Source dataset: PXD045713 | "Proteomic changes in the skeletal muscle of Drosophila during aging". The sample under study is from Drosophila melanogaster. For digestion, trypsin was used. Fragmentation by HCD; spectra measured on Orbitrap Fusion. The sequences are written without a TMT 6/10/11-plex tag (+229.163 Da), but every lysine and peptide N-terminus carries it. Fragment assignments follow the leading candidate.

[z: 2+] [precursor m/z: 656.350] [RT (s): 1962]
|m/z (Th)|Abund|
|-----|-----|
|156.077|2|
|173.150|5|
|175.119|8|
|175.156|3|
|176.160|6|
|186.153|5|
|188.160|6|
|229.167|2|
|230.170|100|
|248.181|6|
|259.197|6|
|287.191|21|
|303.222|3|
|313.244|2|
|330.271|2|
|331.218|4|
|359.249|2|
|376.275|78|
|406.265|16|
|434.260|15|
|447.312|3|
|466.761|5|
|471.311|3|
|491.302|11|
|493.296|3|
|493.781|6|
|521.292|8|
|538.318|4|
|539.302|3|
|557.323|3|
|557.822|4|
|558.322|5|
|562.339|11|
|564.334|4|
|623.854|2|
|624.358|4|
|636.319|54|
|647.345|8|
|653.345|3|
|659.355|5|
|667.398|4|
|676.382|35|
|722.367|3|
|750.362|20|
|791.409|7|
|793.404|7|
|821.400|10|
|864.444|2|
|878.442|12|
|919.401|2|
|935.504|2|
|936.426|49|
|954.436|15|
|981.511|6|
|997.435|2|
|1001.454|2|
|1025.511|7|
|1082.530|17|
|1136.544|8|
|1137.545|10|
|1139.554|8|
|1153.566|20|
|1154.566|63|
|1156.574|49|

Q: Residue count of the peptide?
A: The peptide is 8 residues long.

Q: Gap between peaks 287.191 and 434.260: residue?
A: With a residue mass of 147.068, phenylalanine (F) matches the gap of 147.069.

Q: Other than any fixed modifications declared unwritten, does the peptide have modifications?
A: No, there is none to report.

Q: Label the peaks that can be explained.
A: {"376.275": "y1 +K", "491.302": "y2 +D", "562.339": "y3 +A", "676.382": "y4 +N", "791.409": "y5 +D", "878.442": "y6 +S", "1025.511": "y7 +F", "287.191": "b1 +G", "434.260": "b2 +F", "521.292": "b3 +S", "636.319": "b4 +D", "750.362": "b5 +N", "821.400": "b6 +A", "936.426": "b7 +D", "359.249": "y1-NH3", "659.355": "y4-NH3", "919.401": "b7-NH3", "259.197": "a1", "406.265": "a2", "493.296": "a3", "722.367": "a5", "793.404": "a6", "647.345": "p-H2O++", "230.170": "intact tag"}

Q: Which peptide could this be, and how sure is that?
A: GFSDNADK
Assignment confidence: very strong, 99%